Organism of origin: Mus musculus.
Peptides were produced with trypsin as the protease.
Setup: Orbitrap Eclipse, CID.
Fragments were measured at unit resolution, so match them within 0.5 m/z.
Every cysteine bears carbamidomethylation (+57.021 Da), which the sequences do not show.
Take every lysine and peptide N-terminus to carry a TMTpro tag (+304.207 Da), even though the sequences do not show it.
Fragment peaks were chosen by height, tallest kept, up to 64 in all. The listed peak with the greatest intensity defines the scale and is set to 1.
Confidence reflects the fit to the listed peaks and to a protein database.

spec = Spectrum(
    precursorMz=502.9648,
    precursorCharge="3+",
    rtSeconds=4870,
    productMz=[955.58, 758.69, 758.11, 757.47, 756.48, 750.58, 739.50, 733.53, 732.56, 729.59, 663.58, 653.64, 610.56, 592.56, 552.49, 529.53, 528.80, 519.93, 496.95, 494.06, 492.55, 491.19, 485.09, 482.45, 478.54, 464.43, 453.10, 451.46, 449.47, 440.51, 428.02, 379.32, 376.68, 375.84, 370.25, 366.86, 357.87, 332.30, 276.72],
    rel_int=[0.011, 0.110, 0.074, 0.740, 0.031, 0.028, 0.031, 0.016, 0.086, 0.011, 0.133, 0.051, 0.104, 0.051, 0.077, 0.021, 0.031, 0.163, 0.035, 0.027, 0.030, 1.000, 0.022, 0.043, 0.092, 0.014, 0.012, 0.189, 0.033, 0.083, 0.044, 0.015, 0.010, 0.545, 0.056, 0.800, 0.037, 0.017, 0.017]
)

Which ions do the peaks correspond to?
y1+ at 451.46; y2+ at 552.49; y3+ at 653.64; y4+ at 750.58; y4++ at 375.84; y5++ at 449.47; b3+ at 610.56; b4+ at 757.47; b5++ at 428.02; b6+ at 955.58; b6++ at 478.54; y4-H2O+ at 732.56; y4-H2O++ at 366.86; y5-H2O++ at 440.51; b3-H2O+ at 592.56; b4-H2O+ at 739.50; y4-H2O+ iso1 at 733.53

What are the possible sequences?
FASFPTTK
Confidence: 0.99